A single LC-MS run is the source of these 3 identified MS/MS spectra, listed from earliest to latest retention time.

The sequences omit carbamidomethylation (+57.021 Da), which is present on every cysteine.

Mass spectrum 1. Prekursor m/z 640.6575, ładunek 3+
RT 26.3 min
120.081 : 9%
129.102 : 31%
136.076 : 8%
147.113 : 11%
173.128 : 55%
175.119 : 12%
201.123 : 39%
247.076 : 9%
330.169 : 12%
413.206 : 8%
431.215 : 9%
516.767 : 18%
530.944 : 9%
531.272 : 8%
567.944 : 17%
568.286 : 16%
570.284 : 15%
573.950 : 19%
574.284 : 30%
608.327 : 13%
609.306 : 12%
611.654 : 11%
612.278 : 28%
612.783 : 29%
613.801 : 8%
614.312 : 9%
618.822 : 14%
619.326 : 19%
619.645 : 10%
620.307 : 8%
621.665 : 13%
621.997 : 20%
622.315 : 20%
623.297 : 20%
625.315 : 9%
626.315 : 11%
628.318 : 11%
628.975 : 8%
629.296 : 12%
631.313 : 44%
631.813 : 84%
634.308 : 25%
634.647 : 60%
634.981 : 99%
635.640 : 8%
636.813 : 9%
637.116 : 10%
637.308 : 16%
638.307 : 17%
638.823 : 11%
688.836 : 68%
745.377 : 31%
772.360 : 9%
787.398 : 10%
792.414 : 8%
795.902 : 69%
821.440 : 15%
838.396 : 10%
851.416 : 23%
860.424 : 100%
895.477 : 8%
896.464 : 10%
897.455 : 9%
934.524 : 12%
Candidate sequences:
  SLETLTQDHSNTVRYR (near certain, 99%)
Calculated mass: 1918.9497 Da
Explained intensity: 50%
Residues whose order the peaks leave open: S1-L2, S10-Y15
Explained peaks: 175.119 (y1+), 895.477 (y7+), 516.767 (y8++), 574.284 (y9++), 638.307 (y10++), 688.836 (y11++), 745.377 (y12++), 795.902 (y13++), 860.424 (y14++), 573.950 (y14+++), 201.123 (b2+), 330.169 (b3+), 431.215 (b4+), 787.398 (y13-NH3++), 851.416 (y14-H2O++), 413.206 (b4-H2O+), 173.128 (a2+), 634.647 (parent-H2O+++), 634.981 (parent-NH3+++), 136.076 (immonium Y)

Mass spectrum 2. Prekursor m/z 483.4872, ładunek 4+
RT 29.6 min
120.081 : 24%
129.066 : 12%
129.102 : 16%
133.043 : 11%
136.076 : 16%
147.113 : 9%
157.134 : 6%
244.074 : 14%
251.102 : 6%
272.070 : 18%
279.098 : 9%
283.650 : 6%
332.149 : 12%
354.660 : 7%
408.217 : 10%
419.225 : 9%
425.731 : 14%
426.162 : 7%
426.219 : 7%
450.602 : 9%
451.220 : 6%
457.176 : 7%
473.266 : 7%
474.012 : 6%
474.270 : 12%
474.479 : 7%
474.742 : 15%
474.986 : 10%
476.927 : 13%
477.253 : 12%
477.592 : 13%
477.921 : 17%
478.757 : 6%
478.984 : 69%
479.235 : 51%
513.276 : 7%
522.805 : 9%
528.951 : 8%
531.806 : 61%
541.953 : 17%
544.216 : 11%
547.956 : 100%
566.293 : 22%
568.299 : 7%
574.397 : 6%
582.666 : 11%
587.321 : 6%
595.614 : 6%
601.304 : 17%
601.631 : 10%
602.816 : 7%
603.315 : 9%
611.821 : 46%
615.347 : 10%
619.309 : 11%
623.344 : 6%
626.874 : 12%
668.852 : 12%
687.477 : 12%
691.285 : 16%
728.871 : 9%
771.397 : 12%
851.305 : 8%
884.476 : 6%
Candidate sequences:
  ECGKSFCVLSHLTQHK (near certain, 99%)
Calculated mass: 1929.9189 Da
Explained intensity: 57%
Residues whose order the peaks leave open: S5-F6, V8-L9, S10-L12, T13-H15
Explained peaks: 147.113 (y1+), 513.276 (y4+), 425.731 (y7++), 531.806 (y9++), 611.821 (y10++), 408.217 (y10+++), 728.871 (y12++), 528.951 (y13+++), 547.956 (y14+++), 601.304 (y15+++), 595.614 (b15+++), 129.102 (y1-H2O+), 473.266 (y8-H2O++), 522.805 (y9-H2O++), 602.816 (y10-H2O++), 603.315 (y10-NH3++), 272.070 (b2-H2O+), 544.216 (b5-H2O+), 691.285 (b6-H2O+), 426.162 (b7-H2O++), 478.984 (parent-H2O++++), 479.235 (parent-NH3++++), 120.081 (immonium F), 133.043 (immonium C(cam))

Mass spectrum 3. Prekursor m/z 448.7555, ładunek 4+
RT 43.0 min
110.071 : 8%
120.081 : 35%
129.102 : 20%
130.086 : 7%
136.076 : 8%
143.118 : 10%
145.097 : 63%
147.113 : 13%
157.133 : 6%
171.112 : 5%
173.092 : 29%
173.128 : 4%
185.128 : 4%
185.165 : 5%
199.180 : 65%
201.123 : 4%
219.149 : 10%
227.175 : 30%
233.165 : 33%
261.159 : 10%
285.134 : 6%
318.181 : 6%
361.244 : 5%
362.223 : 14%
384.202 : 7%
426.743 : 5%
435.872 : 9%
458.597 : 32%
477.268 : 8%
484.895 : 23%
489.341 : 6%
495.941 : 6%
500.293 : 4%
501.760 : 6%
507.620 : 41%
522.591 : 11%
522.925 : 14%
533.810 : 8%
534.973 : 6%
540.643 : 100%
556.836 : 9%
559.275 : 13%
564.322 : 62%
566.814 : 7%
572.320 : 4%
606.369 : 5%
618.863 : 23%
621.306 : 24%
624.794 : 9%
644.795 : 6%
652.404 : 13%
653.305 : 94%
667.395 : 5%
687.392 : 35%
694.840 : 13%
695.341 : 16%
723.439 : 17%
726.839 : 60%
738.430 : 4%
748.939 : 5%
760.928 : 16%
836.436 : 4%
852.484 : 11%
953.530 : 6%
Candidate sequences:
  TAVFHGLLTEAYKTLK (near certain, 99%)
Calculated mass: 1790.9931 Da
Explained intensity: 62%
Residues whose order the peaks leave open: G6-L7, T14-L15
Explained peaks: 147.113 (y1+), 361.244 (y3+), 489.341 (y4+), 652.404 (y5+), 723.439 (y6+), 362.223 (y6++), 852.484 (y7+), 426.743 (y7++), 953.530 (y8+), 477.268 (y8++), 533.810 (y9++), 618.863 (y11++), 687.392 (y12++), 458.597 (y12+++), 760.928 (y13++), 507.620 (y13+++), 540.643 (y14+++), 564.322 (y15+++), 173.092 (b2+), 129.102 (y1-H2O+), 130.086 (y1-NH3+), 145.097 (a2+), 143.118 (int(AV-CO)), 171.112 (int(AV)), 199.180 (int(LL-CO)), 227.175 (int(LL)), 285.134 (int(FH)), 318.181 (int(AVF)), 384.202 (int(VFH)), 110.071 (immonium H), 120.081 (immonium F), 136.076 (immonium Y)

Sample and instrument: The sample: run type: standard. Peptides were fragmented with HCD. The peptides are synthetic standards.